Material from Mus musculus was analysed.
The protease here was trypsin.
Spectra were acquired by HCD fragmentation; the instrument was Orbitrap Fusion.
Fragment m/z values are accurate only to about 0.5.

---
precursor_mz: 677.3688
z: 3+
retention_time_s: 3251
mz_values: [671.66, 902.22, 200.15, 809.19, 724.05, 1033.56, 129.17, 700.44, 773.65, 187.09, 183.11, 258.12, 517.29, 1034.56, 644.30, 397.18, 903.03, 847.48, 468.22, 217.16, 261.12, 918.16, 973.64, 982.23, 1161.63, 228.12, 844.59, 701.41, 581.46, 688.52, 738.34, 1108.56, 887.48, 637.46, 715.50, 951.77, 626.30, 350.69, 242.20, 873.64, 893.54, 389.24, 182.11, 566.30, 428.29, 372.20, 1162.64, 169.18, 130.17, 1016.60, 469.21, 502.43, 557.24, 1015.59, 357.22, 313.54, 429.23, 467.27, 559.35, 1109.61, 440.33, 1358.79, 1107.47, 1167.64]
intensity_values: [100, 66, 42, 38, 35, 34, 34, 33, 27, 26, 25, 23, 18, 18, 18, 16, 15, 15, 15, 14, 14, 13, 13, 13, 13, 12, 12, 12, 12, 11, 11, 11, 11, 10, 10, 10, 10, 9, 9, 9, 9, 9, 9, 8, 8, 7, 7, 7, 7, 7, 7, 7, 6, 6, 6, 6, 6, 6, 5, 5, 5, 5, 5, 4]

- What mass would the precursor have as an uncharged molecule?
  In daltons, 2029.085, from (m/z − 1.00728) × 3.

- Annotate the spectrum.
  261.12 = y2 +NK, 389.24 = y3 +Q, 502.43 = y4 +L, 700.44 = y6 +PT, 350.69 = y6++, 847.48 = y7 +F, 1033.56 = y9 +GE, 517.29 = y9++, 1161.63 = y10 +K, 581.46 = y10++, 688.52 = y12++ +TL, 724.05 = y13++ +A, 773.65 = y14++ +V, 809.19 = y15++ +A, 873.64 = y16++ +E, 902.22 = y17++ +G, 951.77 = y18++ +V, 228.12 = b2 +QV, 129.17 = y1-H2O, 372.20 = y3-NH3, 1015.59 = y9-H2O, 1016.60 = y9-NH3, 1358.79 = y12-NH3, 397.18 = b4-NH3, 467.27 = b5-H2O, 468.22 = b5-NH3, 566.30 = b6-H2O, 738.34 = b8-H2O, 200.15 = a2, 671.66 = precursor-H2O+++, 701.41 = y6 iso1, 1034.56 = y9 iso1, 1162.64 = y10 iso1

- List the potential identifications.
  QVGEAVATLKGEFPTLQNK
Chance of being right: 99%

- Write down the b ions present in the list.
  b2.

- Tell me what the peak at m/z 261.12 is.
  m/z 261.12 is assigned as y2, that is, the last 2 residues (NK), charge 1+.